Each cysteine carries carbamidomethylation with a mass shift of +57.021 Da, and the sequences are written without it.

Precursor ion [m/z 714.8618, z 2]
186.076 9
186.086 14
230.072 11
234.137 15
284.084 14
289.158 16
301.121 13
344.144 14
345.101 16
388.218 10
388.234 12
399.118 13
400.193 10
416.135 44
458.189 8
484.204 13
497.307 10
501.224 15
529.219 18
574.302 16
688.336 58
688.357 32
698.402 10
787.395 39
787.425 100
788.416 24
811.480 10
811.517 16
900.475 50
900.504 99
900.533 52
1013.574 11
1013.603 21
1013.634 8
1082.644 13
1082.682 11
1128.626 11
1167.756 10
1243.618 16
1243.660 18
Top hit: ANDDIIVNWVNR
Probability: 99%
Next best: n/a
Modifications: none | Error: -4.7 ppm | Intensity explained: 50% | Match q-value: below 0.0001 | Protein: Plastin-3 (PLS3, P13797) | Protein positions: 519-530 | Protein's organism: Homo sapiens | Precursor neutral mass: 1427.709 Da | Order taken from the database: A1-N2, N11-R12
Ions assigned:
y2 289.158
y3 388.234
y4 574.302
y5 688.357
y6 787.425
y7 900.504
y8 1013.603
y9 1128.626
y10 1243.660
b2 186.086
b4 416.135
b5 529.219
b3-NH3 284.084
b4-NH3 399.118
internal DDI 344.144
internal NDDI 458.189

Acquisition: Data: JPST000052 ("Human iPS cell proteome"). organism=Homo sapiens. Experimental condition: strain: 201B7 (induced pluripotent stem cell line); material: cells. Digestion was done with trypsin. The data come from TripleTOF 5600.